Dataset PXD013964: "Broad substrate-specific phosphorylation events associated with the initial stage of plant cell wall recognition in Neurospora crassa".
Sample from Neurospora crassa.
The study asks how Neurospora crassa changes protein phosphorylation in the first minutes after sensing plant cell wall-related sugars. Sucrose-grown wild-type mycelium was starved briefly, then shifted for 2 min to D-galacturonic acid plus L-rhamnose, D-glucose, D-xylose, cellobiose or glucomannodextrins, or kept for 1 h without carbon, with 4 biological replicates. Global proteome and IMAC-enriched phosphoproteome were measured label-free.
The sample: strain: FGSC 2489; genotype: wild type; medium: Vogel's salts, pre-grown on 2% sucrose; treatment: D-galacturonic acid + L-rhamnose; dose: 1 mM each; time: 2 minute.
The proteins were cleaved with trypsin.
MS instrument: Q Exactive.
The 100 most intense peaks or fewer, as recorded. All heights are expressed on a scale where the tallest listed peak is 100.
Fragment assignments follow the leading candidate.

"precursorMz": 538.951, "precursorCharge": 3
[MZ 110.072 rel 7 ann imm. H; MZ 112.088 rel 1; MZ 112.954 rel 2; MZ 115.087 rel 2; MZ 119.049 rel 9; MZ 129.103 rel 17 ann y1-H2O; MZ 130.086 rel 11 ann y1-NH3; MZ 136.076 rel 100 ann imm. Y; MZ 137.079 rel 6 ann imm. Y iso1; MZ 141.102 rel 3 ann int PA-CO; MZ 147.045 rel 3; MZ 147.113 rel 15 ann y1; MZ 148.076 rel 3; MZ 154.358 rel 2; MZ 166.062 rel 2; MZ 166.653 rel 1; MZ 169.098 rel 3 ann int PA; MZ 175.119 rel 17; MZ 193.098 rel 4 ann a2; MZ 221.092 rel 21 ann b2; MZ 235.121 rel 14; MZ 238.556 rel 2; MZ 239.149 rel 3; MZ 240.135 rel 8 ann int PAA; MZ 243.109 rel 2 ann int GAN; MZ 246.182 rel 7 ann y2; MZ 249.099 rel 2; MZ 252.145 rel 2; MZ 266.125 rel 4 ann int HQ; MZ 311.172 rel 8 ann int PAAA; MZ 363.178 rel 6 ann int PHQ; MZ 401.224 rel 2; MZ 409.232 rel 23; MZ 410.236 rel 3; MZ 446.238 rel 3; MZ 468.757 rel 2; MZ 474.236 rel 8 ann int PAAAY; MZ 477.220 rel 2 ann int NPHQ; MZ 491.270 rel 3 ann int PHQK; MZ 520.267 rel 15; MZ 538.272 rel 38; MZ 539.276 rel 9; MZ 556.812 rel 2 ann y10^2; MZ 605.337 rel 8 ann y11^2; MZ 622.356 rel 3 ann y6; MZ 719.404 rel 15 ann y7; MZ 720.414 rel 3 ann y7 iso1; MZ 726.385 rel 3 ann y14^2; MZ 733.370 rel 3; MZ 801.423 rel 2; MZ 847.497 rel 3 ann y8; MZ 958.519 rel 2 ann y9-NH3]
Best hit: YGANPHQKPAAAYVK, 99%
Mods: none | Elemental formula: C74H111N21O20 | Calculated monoisotopic mass: 1613.8314 Da | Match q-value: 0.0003 | Taxon: Neurospora crassa | Order not fixed by the main ion series: A3-N4, H6-Q7, A10-Y13